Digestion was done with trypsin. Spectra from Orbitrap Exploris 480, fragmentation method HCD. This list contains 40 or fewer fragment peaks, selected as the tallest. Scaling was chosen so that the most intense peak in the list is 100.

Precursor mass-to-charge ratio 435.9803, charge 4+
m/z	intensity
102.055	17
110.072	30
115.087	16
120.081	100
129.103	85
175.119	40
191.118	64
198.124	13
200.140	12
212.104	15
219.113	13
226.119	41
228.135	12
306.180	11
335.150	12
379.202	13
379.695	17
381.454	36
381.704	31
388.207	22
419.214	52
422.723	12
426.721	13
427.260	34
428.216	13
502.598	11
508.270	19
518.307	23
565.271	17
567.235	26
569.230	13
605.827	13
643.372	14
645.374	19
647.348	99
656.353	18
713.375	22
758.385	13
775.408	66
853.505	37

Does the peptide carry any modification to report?
No reportable modification.

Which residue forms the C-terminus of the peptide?
It is arginine (R).

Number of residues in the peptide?
The peptide has 15 residues.

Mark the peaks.
175.119  y1 +R
643.372  y5
853.505  y7 +PL
427.260  y7++
605.827  y10++ +YGH
656.353  y11++ +T
713.375  y12++ +N
508.270  y13+++ +P
381.454  y13++++
219.113  b2 +AF
647.348  y11-H2O++
191.118  a2
212.104  int(PN)
110.072  imm H
120.081  imm F
381.704  y13++++ isotope

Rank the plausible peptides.
AFPNTYGHPLAHFLR - very strong, 99%